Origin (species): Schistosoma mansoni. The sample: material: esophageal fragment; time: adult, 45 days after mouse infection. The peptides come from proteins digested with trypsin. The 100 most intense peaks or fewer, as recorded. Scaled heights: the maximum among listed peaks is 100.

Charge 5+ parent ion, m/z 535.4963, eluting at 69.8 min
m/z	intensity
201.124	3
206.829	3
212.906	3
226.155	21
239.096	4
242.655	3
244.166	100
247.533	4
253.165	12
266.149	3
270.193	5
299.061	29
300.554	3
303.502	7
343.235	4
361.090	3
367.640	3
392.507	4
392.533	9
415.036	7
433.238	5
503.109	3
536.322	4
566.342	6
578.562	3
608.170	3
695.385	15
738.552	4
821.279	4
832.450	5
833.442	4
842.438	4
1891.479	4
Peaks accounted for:
ion	m/z
y2+ +PK	244.166
y3+ +V	343.235
b2+ +LR	270.193
b5+ +PAQ	566.342
b6+ +E	695.385
b7+ +H	832.450
y2-H2O+	226.155
b2-NH3+	253.165
ID: LRPAQEHLAGFIHRYQNWLVPK [90%]
Elemental formula: C125H189N37O29
Calculated monoisotopic mass: 2672.4452 Da
Explained intensity: 57%
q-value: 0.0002
Taxon: Schistosoma mansoni
Neutral mass: 2672.445 Da
Residues the ladder does not order: L1-R2, P3-Q5, L8-L19, P21-K22